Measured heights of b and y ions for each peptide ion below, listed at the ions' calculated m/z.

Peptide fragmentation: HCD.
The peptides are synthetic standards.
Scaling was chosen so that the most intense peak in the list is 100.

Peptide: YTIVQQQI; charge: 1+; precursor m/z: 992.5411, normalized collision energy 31
861.4465, 14% (b7)
733.3879, 31% (b6)
605.3293, 37% (b5)
516.2776, 26% (y4)
477.2708, 63% (b4)
388.2191, 34% (y3)
378.2024, 100% (b3)
265.1183, 80% (b2)
260.1605, 43% (y2)
132.1019, 23% (y1)

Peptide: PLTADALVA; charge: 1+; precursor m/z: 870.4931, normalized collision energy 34
781.4454, 29% (b8)
682.3770, 75% (b7)
569.2930, 100% (b6)
498.2558, 93% (b5)
383.2289, 27% (b4)
312.1918, 47% (b3)
211.1441, 30% (b2)

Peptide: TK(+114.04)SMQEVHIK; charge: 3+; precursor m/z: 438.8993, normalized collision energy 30
971.4979, 26% (y8)
918.4349, 8% (b7)
884.4658, 10% (y7)
819.3665, 11% (b6)
753.4254, 55% (y6)
690.3239, 14% (b5)
625.3668, 100% (y5)
584.7926, 3% (b9²⁺)
562.2654, 30% (b4)
528.2505, 6% (b8²⁺)
496.3242, 66% (y4)
486.2526, 27% (y8²⁺)
442.7366, 11% (y7²⁺)
431.2249, 49% (b3)
410.1869, 2% (b6²⁺)
397.2558, 77% (y3)
377.2163, 8% (y6²⁺)
345.6656, 4% (b5²⁺)
344.1928, 38% (b2)
260.1969, 43% (y2)
248.6657, 21% (y4²⁺)
216.1161, 2% (b3²⁺)
199.1315, 8% (y3²⁺)
147.1128, 44% (y1)

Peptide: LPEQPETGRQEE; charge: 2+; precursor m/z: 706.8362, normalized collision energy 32
1299.5812, 6% (y11)
1202.5284, 17% (y10)
1073.4858, 11% (y9)
945.4272, 100% (y8)
848.3745, 7% (y7)
719.3318, 11% (y6)
650.2942, 35% (y11²⁺)
633.3097, 3% (b11²⁺)
618.2842, 8% (y5)
537.2465, 3% (y9²⁺)
473.2173, 7% (y8²⁺)
468.2453, 17% (b4)
340.1867, 13% (b3)
211.1441, 11% (b2)
148.0604, 1% (y1)

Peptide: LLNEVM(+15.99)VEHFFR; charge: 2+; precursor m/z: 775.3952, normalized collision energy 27
1375.6715, 4% (b11)
1323.6150, 30% (y10)
1228.6030, 5% (b10)
1209.5721, 19% (y9)
1081.5347, 33% (b9)
1080.5295, 39% (y8)
981.4611, 74% (y7)
944.4758, 4% (b8)
834.4257, 42% (y6)
815.4332, 5% (b7)
735.3573, 53% (y5)
718.8532, 35% (y11²⁺)
716.3647, 7% (b6)
662.3112, 100% (y10²⁺)
606.3147, 49% (y4)
605.2897, 10% (y9²⁺)
569.3293, 12% (b5)
540.7684, 15% (y8²⁺)
491.2342, 6% (y7²⁺)
470.2609, 48% (b4)
469.2558, 30% (y3)
341.2183, 27% (b3)
322.1874, 21% (y2)
227.1754, 38% (b2)
175.1190, 20% (y1)

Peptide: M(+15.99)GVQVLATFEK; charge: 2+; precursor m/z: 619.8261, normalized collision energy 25
1091.6095, 10% (y10)
1034.5880, 12% (y9)
963.4968, 1% (b9)
935.5197, 100% (y8)
816.4284, 3% (b8)
807.4611, 43% (y7)
715.3807, 6% (b7)
708.3926, 56% (y6)
644.3436, 9% (b6)
595.3086, 34% (y5)
531.2595, 19% (b5)
524.2715, 20% (y4)
517.7977, 4% (y9²⁺)
468.2635, 3% (y8²⁺)
432.1911, 19% (b4)
423.2238, 10% (y3)
304.1326, 87% (b3)
276.1554, 8% (y2)
205.0641, 30% (b2)
147.1128, 7% (y1)

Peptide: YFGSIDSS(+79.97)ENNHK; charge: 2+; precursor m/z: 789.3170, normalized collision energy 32
1267.4950, 38% (y11)
1010.3575, 42% (y8)
808.2985, 8% (y6)
707.7854, 14% (y12²⁺)
683.3035, 15% (b6)
641.3002, 20% (y5)
634.2512, 20% (y11²⁺)
562.2244, 8% (y9²⁺)
512.2576, 18% (y4)
455.1925, 24% (b4)
398.2146, 16% (y3)
368.1605, 44% (b3)
311.1390, 100% (b2)
284.1717, 17% (y2)
147.1128, 22% (y1)

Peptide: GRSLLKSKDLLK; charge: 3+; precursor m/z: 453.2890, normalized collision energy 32
985.5789, 6% (b9)
870.5519, 7% (b8)
831.5298, 10% (y7)
742.4570, 8% (b7)
703.4349, 43% (y6)
655.4250, 35% (b6)
616.4028, 15% (y5)
606.3771, 32% (b11²⁺)
549.8351, 48% (b10²⁺)
527.3300, 100% (b5)
493.2931, 21% (b9²⁺)
488.3079, 18% (y4)
435.7796, 21% (b8²⁺)
414.2459, 54% (b4)
373.2809, 14% (y3)
371.7321, 9% (b7²⁺)
352.2211, 10% (y6²⁺)
308.7050, 3% (y5²⁺)
301.1619, 15% (b3)
260.1969, 19% (y2)
214.1299, 6% (b2)
147.1128, 61% (y1)

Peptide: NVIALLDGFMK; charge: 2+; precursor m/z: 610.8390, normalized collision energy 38
1007.5594, 51% (y9)
894.4753, 56% (y8)
823.4382, 33% (y7)
710.3542, 36% (y6)
597.2701, 40% (y5)
482.2432, 49% (y4)
425.2217, 11% (y3)
398.2398, 9% (b4)
327.2027, 32% (b3)
278.1533, 25% (y2)
214.1186, 100% (b2)
147.1128, 15% (y1)

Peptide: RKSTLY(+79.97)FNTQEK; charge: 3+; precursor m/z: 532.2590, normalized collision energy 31
1191.5558, 2% (b9)
1122.4867, 3% (y8)
1090.5082, 7% (b8)
1009.4026, 70% (y7)
976.4652, 12% (b7)
829.3968, 27% (b6)
766.3730, 100% (y6)
724.8322, 7% (b11²⁺)
660.3109, 8% (b10²⁺)
619.3046, 84% (y5)
612.2708, 2% (y9²⁺)
596.2816, 16% (b9²⁺)
586.3671, 45% (b5)
561.7470, 16% (y8²⁺)
545.7577, 17% (b8²⁺)
505.2617, 51% (y4)
488.7362, 13% (b7²⁺)
473.2831, 27% (b4)
415.2020, 37% (b6²⁺)
404.2140, 14% (y3)
383.6901, 11% (y6²⁺)
372.2354, 10% (b3)
293.6872, 14% (b5²⁺)
285.2033, 12% (b2)
276.1554, 22% (y2)
237.1452, 5% (b4²⁺)
147.1128, 25% (y1)

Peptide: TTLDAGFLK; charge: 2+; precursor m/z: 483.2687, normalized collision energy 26
864.4825, 12% (y8)
763.4349, 100% (y7)
650.3508, 54% (y6)
535.3239, 23% (y5)
464.2867, 7% (y4)
432.7449, 4% (y8²⁺)
431.2137, 2% (b4)
407.2653, 2% (y3)
382.2211, 4% (y7²⁺)
260.1969, 5% (y2)
203.1026, 40% (b2)
147.1128, 4% (y1)

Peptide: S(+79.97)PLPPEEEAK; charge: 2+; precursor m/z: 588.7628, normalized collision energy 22
912.4673, 2% (y8)
799.3832, 100% (y7)
702.3304, 4% (y6)
505.2637, 1% (y9²⁺)
456.7373, 6% (y8²⁺)
400.1953, 32% (y7²⁺)
378.1425, 46% (b3)
265.0584, 2% (b2)
218.1499, 2% (y2)
147.1128, 1% (y1)

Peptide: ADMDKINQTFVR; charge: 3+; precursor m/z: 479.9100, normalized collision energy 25
916.4193, 2% (b8)
877.4890, 11% (y7)
788.3607, 3% (b7)
764.4050, 13% (y6)
683.8428, 54% (y11²⁺)
674.3178, 3% (b6)
650.3621, 7% (y5)
626.3293, 100% (y10²⁺)
560.8091, 36% (y9²⁺)
522.3035, 20% (y4)
503.2956, 12% (y8²⁺)
458.7133, 1% (b8²⁺)
421.2558, 18% (y3)
394.6840, 1% (b7²⁺)
274.1874, 4% (y2)
187.0713, 25% (b2)
175.1190, 5% (y1)